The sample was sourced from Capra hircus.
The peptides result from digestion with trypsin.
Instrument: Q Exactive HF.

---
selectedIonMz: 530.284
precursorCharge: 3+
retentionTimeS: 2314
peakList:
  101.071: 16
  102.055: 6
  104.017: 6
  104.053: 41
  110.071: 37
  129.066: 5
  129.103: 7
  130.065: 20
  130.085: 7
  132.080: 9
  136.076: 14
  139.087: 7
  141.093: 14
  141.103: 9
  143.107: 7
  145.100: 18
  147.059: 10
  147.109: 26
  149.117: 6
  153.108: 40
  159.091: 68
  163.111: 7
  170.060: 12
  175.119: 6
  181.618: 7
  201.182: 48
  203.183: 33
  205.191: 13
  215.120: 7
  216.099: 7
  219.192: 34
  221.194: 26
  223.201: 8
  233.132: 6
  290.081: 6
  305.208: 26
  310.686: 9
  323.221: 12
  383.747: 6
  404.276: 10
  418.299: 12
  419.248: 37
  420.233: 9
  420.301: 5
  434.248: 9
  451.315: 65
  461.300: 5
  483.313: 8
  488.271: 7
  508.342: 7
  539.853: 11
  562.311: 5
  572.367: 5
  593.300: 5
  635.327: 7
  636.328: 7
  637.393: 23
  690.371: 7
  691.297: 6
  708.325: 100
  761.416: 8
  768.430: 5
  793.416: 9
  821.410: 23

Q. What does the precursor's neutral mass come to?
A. The value is 1587.830 Da, the product of (m/z − 1.00728) and 3.

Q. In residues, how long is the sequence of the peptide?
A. Its length is 7 residues.

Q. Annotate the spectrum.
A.
y1 +K[iTRAQ8plex] 451.315
y2 +W 637.393
y3 +M 768.430
b1 +[iTRAQ8plex]-N 419.248
b2 +C[Propionamide] 593.300
b3 +D 708.325
b4 +L 821.410
y2-NH3++ 310.686
b3-NH3 691.297
a4 793.416
imm M 104.053
imm W 159.091
tag ion 305.208

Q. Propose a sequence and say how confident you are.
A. [iTRAQ8plex]-NC[Propionamide]DLMWK[iTRAQ8plex] 0.90

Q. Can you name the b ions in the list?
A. b1, b2, b3 and b4.